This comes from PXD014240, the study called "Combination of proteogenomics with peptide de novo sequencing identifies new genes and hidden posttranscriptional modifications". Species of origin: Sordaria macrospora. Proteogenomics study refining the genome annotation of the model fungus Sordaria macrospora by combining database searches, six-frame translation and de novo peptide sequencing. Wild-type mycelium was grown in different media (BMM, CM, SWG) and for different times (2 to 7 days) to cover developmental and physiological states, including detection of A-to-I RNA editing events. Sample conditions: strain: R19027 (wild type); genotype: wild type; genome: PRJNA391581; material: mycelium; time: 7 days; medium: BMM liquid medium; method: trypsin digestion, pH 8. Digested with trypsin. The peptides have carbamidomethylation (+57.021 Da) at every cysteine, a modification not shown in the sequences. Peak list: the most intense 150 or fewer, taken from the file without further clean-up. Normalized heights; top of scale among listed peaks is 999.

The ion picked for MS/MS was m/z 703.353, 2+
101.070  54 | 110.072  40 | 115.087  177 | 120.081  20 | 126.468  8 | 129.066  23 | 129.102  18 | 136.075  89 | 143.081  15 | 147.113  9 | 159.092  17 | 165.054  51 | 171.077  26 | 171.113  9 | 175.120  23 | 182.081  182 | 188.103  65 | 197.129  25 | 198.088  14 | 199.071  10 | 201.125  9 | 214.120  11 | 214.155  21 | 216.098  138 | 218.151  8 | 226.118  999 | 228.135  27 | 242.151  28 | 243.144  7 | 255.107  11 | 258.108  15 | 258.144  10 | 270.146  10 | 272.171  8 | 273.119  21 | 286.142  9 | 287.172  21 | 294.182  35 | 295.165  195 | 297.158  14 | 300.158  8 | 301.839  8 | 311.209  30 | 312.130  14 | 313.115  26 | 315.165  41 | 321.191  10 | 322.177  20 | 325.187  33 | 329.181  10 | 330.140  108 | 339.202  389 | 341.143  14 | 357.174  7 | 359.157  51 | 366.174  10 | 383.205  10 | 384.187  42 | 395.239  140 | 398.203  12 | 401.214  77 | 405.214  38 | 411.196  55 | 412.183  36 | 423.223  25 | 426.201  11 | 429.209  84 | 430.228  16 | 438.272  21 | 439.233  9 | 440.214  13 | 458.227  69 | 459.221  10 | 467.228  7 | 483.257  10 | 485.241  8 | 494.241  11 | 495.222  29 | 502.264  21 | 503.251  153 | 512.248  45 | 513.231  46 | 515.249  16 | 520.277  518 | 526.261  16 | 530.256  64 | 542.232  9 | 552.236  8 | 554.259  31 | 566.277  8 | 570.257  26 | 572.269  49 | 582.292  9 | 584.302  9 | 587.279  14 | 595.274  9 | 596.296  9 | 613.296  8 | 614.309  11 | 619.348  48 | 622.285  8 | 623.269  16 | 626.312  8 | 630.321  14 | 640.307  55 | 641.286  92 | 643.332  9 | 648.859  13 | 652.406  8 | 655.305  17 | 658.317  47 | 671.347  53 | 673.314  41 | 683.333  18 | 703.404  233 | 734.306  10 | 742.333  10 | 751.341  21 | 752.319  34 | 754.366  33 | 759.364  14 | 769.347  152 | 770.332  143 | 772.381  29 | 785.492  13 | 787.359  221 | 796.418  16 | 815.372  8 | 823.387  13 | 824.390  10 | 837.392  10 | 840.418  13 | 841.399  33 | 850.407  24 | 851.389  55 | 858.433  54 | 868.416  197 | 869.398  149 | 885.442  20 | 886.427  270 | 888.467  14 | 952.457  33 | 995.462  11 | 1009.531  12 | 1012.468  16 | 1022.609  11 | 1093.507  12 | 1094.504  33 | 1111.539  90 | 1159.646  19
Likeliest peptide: NTGGVTGAEVPQLY
How sure: firm
Alternative assignments: none in contention
Formula: C61H96N16O22
Theoretical neutral mass: 1404.6885 Da
Matched intensity: 72%
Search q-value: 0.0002
Peptide ends: one end was not made by the enzyme
Order not fixed by the main ion series: N1-T2
Identified fragments: 101.070 imm Q, 129.066 internal-GA, 136.075 imm Y, 182.081 y1, 188.103 a2, 197.129 internal-VP, 198.088 b2-H2O, 199.071 b2-NH3, 201.125 internal-VT, 214.120 internal-GGV, 214.155 internal-QL-CO, 216.098 b2, 226.118 internal-PQ, 242.151 internal-QL, 255.107 b3-H2O, 258.108 internal-GAE, 258.144 internal-GVT, 273.119 b3, 295.165 y2, 300.158 internal-AEV, 312.130 b4-H2O, 313.115 b4-NH3, 315.165 internal-TGGV, 325.187 internal-VPQ, 329.181 internal-VTGA, 330.140 b4, 339.202 internal-PQL, 359.157 internal-TGAE, 401.214 a5, 405.214 y3-H2O, 411.196 b5-H2O, 412.183 b5-NH3, 423.223 y3, 429.209 b5, 438.272 internal-VPQL, 502.264 y4-H2O, 503.251 y4-NH3, 512.248 b6-H2O, 513.231 b6-NH3, 520.277 y4, 530.256 b6, 570.257 b7-NH3, 587.279 b7, 619.348 y5, 630.321 a8, 640.307 b8-H2O, 641.286 b8-NH3, 658.317 b8, 759.364 a9, 769.347 b9-H2O, 770.332 b9-NH3, 787.359 b9, 858.433 y8-H2O, 868.416 b10-H2O, 869.398 b10-NH3, 886.427 b10, 1094.504 b12-NH3, 1111.539 b12